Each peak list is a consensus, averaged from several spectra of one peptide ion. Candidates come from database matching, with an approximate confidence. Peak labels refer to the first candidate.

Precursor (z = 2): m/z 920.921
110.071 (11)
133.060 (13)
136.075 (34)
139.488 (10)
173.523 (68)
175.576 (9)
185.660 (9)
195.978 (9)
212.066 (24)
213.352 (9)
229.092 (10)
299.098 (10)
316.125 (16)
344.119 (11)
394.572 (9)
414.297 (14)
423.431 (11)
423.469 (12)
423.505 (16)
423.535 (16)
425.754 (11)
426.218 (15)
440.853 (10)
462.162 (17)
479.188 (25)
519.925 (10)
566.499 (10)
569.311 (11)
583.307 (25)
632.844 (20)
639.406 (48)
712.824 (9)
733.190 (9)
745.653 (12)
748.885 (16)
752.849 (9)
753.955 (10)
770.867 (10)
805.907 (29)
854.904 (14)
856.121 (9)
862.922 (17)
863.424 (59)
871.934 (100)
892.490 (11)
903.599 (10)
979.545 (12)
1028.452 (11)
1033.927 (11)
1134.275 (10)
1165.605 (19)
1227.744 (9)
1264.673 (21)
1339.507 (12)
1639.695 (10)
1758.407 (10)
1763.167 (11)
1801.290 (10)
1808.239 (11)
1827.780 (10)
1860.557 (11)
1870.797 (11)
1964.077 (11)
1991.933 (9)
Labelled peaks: y1 = 133.060, b2 = 414.297, b4 = 639.406, b7 = 979.545, b9 = 1165.605, b9(2+) = 583.307, b10 = 1264.673, b10(2+) = 632.844, b13(2+) = 854.904, y2-H2O = 229.092, y3-H3PO4 = 316.125, y4-H3PO4 = 479.188, b12-H3PO4(2+) = 748.885, b13-H3PO4(2+) = 805.907, precursor-H3PO4(2+) = 871.934, Y immonium = 136.075
First choice: (itraq4)-RLPQPNEGEVYS(ph)NN (99%)
Modifications: an iTRAQ 4-plex tag on the N-terminus and phosphorylation on S12
Theoretical neutral mass: 1839.8274 Da
Matched intensity: 39%

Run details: The sample was taken from Plasmodium falciparum. Fragmentation: HCD.